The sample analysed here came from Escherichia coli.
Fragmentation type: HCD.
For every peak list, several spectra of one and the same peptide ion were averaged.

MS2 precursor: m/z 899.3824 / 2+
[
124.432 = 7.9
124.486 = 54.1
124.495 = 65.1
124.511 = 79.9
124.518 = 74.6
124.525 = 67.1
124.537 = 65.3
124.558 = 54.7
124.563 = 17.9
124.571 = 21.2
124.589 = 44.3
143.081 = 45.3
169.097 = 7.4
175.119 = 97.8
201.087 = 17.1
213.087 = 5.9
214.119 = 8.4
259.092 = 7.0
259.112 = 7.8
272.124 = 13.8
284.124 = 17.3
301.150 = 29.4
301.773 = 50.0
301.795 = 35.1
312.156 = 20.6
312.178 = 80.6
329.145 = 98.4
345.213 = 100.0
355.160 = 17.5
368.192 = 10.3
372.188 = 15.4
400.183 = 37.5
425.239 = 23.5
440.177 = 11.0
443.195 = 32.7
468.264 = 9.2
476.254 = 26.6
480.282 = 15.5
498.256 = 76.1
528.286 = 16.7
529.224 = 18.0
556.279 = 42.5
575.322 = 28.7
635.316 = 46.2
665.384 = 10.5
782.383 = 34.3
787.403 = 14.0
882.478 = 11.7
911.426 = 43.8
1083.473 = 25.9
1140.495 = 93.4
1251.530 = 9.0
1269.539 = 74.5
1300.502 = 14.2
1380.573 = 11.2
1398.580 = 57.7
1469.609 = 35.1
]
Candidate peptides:
1. AADAAEEGGDEFHWHR 99%
Modified residues: none
Elemental formula: C77H104N24O27
Theoretical neutral mass: 1796.7503 Da
Backbone bonds with an ion: 12 of 15
Assigned peaks:
[
124.432 = 7.9 <unassigned>
124.486 = 54.1 <unassigned>
124.495 = 65.1 <unassigned>
124.511 = 79.9 <unassigned>
124.518 = 74.6 <unassigned>
124.525 = 67.1 <unassigned>
124.537 = 65.3 <unassigned>
124.558 = 54.7 <unassigned>
124.563 = 17.9 <unassigned>
124.571 = 21.2 <unassigned>
124.589 = 44.3 <unassigned>
143.081 = 45.3 <b2>
169.097 = 7.4 <unassigned>
175.119 = 97.8 <y1>
201.087 = 17.1 <int AE>
213.087 = 5.9 <unassigned>
214.119 = 8.4 <unassigned>
259.092 = 7.0 <int EE>
259.112 = 7.8 <unassigned>
272.124 = 13.8 <int AAE>
284.124 = 17.3 <unassigned>
301.150 = 29.4 <a4>
301.773 = 50.0 <unassigned>
301.795 = 35.1 <unassigned>
312.156 = 20.6 <unassigned>
312.178 = 80.6 <y2>
329.145 = 98.4 <b4>
345.213 = 100.0 <unassigned>
355.160 = 17.5 <unassigned>
368.192 = 10.3 <unassigned>
372.188 = 15.4 <a5>
400.183 = 37.5 <b5>
425.239 = 23.5 <unassigned>
440.177 = 11.0 <unassigned>
443.195 = 32.7 <unassigned>
468.264 = 9.2 <unassigned>
476.254 = 26.6 <unassigned>
480.282 = 15.5 <unassigned>
498.256 = 76.1 <y3>
528.286 = 16.7 <unassigned>
529.224 = 18.0 <b6>
556.279 = 42.5 <unassigned>
575.322 = 28.7 <unassigned>
635.316 = 46.2 <y4>
665.384 = 10.5 <unassigned>
782.383 = 34.3 <y5>
787.403 = 14.0 <unassigned>
882.478 = 11.7 <unassigned>
911.426 = 43.8 <y6>
1083.473 = 25.9 <y8>
1140.495 = 93.4 <y9>
1251.530 = 9.0 <y10-H2O>
1269.539 = 74.5 <y10>
1300.502 = 14.2 <b13>
1380.573 = 11.2 <y11-H2O>
1398.580 = 57.7 <y11>
1469.609 = 35.1 <y12>
]